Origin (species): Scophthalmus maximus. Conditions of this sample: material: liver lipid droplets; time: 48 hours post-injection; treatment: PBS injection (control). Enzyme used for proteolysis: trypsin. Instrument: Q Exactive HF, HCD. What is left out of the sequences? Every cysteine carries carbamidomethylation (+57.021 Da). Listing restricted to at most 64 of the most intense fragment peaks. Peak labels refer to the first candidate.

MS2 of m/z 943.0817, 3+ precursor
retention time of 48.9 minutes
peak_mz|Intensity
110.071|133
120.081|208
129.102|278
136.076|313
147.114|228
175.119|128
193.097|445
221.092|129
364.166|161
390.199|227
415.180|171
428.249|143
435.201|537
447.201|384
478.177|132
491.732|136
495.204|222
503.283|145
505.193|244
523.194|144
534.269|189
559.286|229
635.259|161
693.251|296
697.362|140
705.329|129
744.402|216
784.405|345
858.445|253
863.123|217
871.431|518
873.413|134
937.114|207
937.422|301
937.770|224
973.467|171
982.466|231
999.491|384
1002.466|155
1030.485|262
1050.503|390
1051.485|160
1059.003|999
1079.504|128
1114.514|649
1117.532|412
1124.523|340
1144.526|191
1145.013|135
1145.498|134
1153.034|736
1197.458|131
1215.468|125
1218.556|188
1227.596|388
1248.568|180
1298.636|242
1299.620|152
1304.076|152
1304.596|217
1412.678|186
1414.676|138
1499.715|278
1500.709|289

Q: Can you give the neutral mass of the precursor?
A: Take the m/z, subtract 1.00728, multiply what remains by 3, and you get 2826.223 Da.

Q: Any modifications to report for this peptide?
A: Modifications to report: none.

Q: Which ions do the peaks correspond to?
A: y1 (147.11), y3 (390.20), y4 (503.28), y6 (697.36), y7 (784.41), y8 (871.43), y9 (999.49), y10 (1114.51), y11 (1227.60), y12 (1298.64), y13 (1412.68), y14 (1499.72), y18++ (973.47), y20++ (1030.49), y21++ (1059.00), y22++ (1124.52), y23++ (1153.03), y24++ (1218.56), y27++ (1304.08), b2 (221.09), b6 (523.19), b14 (1215.47), y1-H2O (129.10), y9-NH3 (982.47), y9-NH3++ (491.73), y21-NH3++ (1050.50), y23-NH3++ (1144.53), b6-H2O (505.19), b8-H2O (693.25), b14-H2O (1197.46), a2 (193.10), a6 (495.20), precursor-NH3+++ (937.42), Imm-H (110.07), Imm-F (120.08), Imm-Y (136.08), y14 M+1 (1500.71)

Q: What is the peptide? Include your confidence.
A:
* GYGGGMGMGGGGFELSNALDQSSGHLNEK: secure, 99%

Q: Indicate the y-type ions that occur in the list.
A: y1, y3, y4, y6, y7, y8, y9, y10, y11, y12, y13, y14, y18, y20, y21, y22, y23, y24 and y27.

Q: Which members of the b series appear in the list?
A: b2, b6 and b14.

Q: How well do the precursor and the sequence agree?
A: Calculation gives m/z 943.0852, hence an error of -3.7 ppm.

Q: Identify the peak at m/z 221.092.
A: m/z 221.092 represents b2, namely the first 2 residues (GY), charge 1+.